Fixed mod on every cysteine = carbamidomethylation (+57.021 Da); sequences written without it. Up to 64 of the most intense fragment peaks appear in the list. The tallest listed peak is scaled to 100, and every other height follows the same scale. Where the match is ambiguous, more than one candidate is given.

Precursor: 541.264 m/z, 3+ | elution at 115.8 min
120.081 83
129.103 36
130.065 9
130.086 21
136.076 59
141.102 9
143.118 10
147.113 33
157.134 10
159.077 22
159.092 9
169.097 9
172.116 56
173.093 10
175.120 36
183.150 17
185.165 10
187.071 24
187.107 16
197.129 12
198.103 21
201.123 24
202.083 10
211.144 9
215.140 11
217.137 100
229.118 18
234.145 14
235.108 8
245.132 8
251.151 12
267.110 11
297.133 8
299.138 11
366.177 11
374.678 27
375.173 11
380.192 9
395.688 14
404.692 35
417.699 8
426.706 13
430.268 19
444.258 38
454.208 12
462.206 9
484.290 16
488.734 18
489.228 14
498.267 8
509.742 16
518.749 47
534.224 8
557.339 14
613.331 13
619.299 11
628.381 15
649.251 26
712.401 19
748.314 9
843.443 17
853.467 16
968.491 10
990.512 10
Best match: MIDASNFMVEHLSK
Reliability: 99%
Next best: none
Chemical formula: C70H112N18O22S2; Calculated monoisotopic mass: 1620.7640 Da; Explained intensity: 31%; From protein: Mitochondrial import inner membrane translocase subunit Tim8 (ddp-1, Q9N408); Organism: Caenorhabditis elegans; Precursor neutral mass: 1620.770 Da
Annotated peaks: 147.11 -> y1 +K, 234.15 -> y2 +S, 484.29 -> y4 +HL, 613.33 -> y5 +E, 712.40 -> y6 +V, 843.44 -> y7 +M, 990.51 -> y8 +F, 245.13 -> b2 +MI, 129.10 -> y1-H2O, 130.09 -> y1-NH3, 217.14 -> a2, 366.18 -> VEH internal, 380.19 -> EHL internal, 120.08 -> imm(F)

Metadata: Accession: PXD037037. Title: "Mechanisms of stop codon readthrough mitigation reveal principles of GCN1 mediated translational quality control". Species listed for the study: Caenorhabditis elegans and Homo sapiens. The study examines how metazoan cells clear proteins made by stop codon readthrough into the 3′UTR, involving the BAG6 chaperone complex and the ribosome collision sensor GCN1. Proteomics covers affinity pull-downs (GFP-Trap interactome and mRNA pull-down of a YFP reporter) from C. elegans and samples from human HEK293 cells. Protease used: trypsin. Instrument = Q Exactive HF; fragmentation = HCD.